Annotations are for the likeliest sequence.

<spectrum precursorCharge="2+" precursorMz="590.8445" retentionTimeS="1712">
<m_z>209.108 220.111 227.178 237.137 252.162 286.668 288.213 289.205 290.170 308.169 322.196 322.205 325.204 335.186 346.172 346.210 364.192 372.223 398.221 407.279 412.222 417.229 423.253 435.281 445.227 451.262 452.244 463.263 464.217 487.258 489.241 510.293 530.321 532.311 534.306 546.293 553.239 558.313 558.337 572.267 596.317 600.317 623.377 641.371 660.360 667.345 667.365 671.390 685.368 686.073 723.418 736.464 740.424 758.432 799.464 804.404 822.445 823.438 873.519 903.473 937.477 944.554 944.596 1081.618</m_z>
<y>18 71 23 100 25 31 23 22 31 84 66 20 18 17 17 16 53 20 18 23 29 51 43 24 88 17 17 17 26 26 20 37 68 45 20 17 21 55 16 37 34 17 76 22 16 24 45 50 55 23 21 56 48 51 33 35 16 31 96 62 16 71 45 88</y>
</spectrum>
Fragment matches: 237.137 is b2; 873.519 is y7; 1081.618 is y9; 445.227 is b4; 308.169 is b3; 623.377 is y5; 944.554 is y8; 530.321 is a5; 903.473 is b8-H2O; 736.464 is y6; 558.313 is b5; 758.432 is b7; 671.390 is b6; 740.424 is b7-H2O; 532.311 is y9-H2O(2+); 423.253 is y3; 510.293 is y4; 452.244 is b8-H2O(2+)
Potential peptides:
1. VHAHIISYLK | 0.99
Error: -1.7 ppm
Cleavages seen: 7 of 9
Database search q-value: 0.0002
Observed mass: 1179.674 Da

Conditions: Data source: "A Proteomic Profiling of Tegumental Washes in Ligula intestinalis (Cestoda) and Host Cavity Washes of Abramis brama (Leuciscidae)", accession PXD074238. The sample: extract: PBS wash with protease inhibitors. The proteins underwent trypsin digestion. MS instrument: timsTOF Pro.